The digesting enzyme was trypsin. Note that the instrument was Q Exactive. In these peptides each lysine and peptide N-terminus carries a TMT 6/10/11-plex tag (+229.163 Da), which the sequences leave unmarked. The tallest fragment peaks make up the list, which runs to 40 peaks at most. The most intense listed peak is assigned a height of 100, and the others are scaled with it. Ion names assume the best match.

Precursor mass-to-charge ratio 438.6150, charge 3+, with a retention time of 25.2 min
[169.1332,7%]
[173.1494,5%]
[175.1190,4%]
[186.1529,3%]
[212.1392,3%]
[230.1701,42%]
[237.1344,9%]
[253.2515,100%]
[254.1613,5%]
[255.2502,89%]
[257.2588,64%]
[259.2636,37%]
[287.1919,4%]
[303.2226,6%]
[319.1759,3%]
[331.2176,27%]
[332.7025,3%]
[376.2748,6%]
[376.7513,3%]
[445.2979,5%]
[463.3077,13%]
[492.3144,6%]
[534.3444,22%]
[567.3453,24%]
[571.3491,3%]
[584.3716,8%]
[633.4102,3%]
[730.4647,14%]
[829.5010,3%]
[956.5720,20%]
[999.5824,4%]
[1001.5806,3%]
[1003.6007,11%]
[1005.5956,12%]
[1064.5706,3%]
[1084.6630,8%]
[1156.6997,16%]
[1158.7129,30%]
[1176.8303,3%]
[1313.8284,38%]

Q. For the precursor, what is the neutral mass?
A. From (m/z − 1.00728) × 3 we get 1312.823 Da.

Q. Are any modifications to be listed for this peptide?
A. No, there is none to report.

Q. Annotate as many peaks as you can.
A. y1 (376.2748), y2 (463.3077), y3 (534.3444), y4 (633.4102), y5 (730.4647), y7++ (492.3144), b1 (331.2176), b3 (584.3716), y2-H2O (445.2979), b3-NH3 (567.3453), b4-NH3++ (332.7025), a1 (303.2226), precursor (1313.8284), cleaved tag (230.1701)

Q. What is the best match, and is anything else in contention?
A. TPRPVASK
Posterior probability: 99%

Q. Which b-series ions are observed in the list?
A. b1 and b3.